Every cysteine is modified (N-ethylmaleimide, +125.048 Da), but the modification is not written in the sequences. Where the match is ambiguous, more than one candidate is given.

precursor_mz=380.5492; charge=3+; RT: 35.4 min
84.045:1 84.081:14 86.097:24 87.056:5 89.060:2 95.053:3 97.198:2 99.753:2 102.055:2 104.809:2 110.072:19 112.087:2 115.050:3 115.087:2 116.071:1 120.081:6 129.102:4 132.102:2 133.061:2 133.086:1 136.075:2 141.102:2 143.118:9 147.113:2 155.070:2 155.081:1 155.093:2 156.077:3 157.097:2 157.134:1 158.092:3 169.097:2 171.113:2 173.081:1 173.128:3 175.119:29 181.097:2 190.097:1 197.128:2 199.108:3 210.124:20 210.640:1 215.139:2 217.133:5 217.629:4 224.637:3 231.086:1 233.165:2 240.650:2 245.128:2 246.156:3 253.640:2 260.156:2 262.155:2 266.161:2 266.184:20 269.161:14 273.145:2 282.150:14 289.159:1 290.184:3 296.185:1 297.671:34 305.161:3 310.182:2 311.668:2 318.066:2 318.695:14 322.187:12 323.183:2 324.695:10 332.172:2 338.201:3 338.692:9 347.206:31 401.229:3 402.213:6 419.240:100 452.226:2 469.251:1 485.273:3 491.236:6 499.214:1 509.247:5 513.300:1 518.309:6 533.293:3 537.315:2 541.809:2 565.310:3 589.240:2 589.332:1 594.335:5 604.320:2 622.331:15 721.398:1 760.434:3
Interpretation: HK[GG]EIVPFR (very high)
Calculated monoisotopic mass: 1138.6247 Da
Precursor mass error: +0.9 ppm
Cleavages seen: 6 of 7
Species: Caenorhabditis elegans
Order taken from the database: H1-K2
Annotation: E-H2O immonium at 84.045, L/I immonium at 86.097, E immonium at 102.055, H immonium at 110.072, R-NH3 immonium at 112.087, F immonium at 120.081, y1-NH3 at 158.092, y1 at 175.119, int(VP) at 197.128, y3++ at 210.124, int(PF-CO) at 217.133, int(PF) at 245.128, y2-NH3 at 305.161, b4++ at 311.668, y2 at 322.187, y3-H2O at 401.229, y3-NH3 at 402.213, y3 at 419.240, int(K[GG]EI) at 485.273, b3-H2O at 491.236, b3 at 509.247, y4 at 518.309, a4 at 594.335, b4-H2O at 604.320, b4 at 622.331, b5 at 721.398, y6 at 760.434

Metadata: Species sampled: Caenorhabditis elegans. Experimental condition: material: whole worms; genotype: wild type; time: day 5 of adulthood; extract: diGly (K-ε-GG) peptide enrichment; treatment: vector RNAi (control). Proteolytic enzyme: trypsin. Data were collected with HCD fragmentation on Q Exactive HF.